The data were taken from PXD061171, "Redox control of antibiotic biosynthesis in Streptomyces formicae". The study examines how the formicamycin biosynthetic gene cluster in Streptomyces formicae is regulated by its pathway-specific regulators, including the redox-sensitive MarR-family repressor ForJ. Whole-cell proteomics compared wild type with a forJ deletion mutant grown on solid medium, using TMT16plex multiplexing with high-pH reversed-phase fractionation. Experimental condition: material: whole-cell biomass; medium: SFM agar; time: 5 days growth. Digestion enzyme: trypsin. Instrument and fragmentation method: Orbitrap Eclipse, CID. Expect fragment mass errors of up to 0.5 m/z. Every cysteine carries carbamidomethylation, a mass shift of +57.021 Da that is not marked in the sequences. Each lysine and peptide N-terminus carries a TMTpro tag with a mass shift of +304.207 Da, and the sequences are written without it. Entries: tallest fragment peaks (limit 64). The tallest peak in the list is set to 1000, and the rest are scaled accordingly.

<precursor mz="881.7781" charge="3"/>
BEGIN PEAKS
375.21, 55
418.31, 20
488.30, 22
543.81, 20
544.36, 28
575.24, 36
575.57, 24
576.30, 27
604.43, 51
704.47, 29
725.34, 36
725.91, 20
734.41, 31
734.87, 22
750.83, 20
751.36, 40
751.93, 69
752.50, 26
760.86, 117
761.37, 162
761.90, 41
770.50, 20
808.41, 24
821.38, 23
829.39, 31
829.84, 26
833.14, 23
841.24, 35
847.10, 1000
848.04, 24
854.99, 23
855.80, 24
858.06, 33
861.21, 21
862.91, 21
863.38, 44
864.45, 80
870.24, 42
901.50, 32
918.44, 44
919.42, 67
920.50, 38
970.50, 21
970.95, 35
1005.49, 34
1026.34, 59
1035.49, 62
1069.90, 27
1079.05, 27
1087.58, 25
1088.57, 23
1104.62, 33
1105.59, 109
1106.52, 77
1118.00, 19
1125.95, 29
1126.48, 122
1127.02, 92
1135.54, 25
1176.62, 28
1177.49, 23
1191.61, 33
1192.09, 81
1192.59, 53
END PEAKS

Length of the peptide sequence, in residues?
Length: 21 residues.

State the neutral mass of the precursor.
That works out to 2642.312 Da: (m/z − 1.00728) × 3.

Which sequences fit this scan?
EELNGASVDFTAWNTESILSR (confidence 99%)

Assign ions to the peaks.
375.21 is y3, 488.30 is y4, 575.24 is y5, 760.86 is b12-H2O 2+, 829.39 is b5-H2O, 918.44 is b6, 919.42 is y8, 920.50 is y8 isotope, 1005.49 is b7, 1104.62 is b8, 1105.59 is y9 or y20 2+, 1126.48 is b18-H2O 2+ or b18-NH3 2+, 1176.62 is y10, 1177.49 is y10 isotope, 1192.09 is b19 2+

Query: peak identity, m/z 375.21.
The m/z 375.21 peak is y3, meaning the last 3 residues (LSR), charge 1+.

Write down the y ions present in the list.
y3, y4, y5, y8 and y10.

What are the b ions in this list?
b6, b7, b8 and b19.

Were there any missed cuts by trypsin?
Missed sites: 0.